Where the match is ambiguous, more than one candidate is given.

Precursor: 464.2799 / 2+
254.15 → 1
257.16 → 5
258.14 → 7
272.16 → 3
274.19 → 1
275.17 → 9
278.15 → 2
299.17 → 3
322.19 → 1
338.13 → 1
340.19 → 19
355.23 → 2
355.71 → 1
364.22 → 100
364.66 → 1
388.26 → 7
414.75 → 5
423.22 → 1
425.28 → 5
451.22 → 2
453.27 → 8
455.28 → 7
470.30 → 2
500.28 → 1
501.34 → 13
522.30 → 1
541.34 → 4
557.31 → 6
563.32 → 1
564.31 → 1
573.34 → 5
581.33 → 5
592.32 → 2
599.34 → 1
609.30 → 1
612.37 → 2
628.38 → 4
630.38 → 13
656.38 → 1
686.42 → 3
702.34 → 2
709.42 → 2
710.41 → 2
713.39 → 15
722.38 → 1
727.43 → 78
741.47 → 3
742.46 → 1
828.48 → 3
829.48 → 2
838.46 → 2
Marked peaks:
275.17 → y2 +QK
388.26 → y3 +I
501.34 → y4 +L
630.38 → y5 +E
727.43 → y6 +P
364.22 → y6(2+)
828.48 → y7 +T
414.75 → y7(2+)
257.16 → y2-H2O
258.14 → y2-NH3
612.37 → y5-H2O
709.42 → y6-H2O
710.41 → y6-NH3
355.71 → y6-NH3(2+)
340.19 → int PEL
453.27 → int PELI
581.33 → int PELIQ
Assignment: VTPELIQK, secure
Modifications: none
Error: +1.7 ppm
Explained intensity: 75%
Cleavages seen: 6 of 7
Species: Myxococcus xanthus
Neutral mass: 926.545 Da
Order taken from the database: Q7-K8

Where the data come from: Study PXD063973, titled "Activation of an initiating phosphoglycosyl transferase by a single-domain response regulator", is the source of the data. organism=Myxococcus xanthus DK 1622. Sample conditions: strain: DK1622 background; material: cells. The proteins had been digested by trypsin. Mass spectrometer Orbitrap Exploris 480, fragmentation HCD.